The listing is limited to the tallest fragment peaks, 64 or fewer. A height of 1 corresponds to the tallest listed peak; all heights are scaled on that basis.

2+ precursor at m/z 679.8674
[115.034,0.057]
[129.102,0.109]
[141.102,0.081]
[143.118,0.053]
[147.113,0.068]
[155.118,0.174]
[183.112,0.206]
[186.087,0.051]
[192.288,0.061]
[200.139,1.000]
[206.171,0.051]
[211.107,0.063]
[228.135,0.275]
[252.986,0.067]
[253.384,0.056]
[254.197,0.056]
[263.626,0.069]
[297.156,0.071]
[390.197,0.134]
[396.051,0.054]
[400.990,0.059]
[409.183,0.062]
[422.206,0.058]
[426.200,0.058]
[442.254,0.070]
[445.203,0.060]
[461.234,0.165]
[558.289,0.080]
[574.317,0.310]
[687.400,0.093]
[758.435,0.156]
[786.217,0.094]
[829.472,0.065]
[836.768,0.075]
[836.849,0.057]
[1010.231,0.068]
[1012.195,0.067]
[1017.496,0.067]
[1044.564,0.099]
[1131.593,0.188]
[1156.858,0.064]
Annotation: 147.11 [y1 +K], 390.20 [y3 +NE], 461.23 [y4 +A], 574.32 [y5 +I], 687.40 [y6 +I], 758.44 [y7 +A], 829.47 [y8 +A], 1044.56 [y10 +TN], 1131.59 [y11 +S], 228.14 [b2 +NI], 129.10 [y1-H2O], 211.11 [b2-NH3], 297.16 [b3-H2O], 200.14 [a2], 186.09 [internal NA]
Hits:
* NISTNAAIIANEK, firm
Formula: C57H99N17O21
Calculated mass: 1357.7201 Da
Precursor mass error: +0.1 ppm
Share of listed intensity explained: 60%
Cleavages seen: 9 of 12
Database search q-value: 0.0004
Species: Sparus aurata
Cleavage: one end was not made by the enzyme
Residues whose order the peaks leave open: N1-I2, T4-N5, N11-E12

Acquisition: The sample comes from Sparus aurata. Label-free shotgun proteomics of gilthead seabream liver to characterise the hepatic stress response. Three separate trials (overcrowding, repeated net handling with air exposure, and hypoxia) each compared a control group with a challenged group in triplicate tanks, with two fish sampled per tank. Recorded for this sample: material: liver; trial: net handling; time: 45 days. The proteins had been digested by trypsin. Instrument: Q Exactive.